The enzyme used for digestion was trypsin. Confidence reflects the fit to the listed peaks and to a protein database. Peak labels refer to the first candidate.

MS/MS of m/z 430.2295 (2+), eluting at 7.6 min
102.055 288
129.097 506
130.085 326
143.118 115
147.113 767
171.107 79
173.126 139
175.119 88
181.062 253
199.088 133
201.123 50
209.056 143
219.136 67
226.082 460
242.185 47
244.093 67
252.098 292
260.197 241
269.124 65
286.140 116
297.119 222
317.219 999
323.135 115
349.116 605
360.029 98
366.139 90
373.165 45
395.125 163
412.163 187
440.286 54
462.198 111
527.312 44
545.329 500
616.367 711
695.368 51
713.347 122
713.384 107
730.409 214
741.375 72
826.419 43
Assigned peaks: {"147.11": "y1", "260.20": "y2", "317.22": "y3", "545.33": "y5", "616.37": "y6", "730.41": "y7", "244.09": "b2", "713.35": "b7", "130.09": "y1-17", "242.19": "y2-18", "713.38": "y7-17", "226.08": "b2-18", "297.12": "b3-18", "102.06": "a1", "286.14": "internal-DIG"}
Putative IDs:
1. ENADIGLK 99%
Modifications: none; Intensity explained: 59%; Bond coverage: 6 of 7; Stretches of unproven order: D4-I5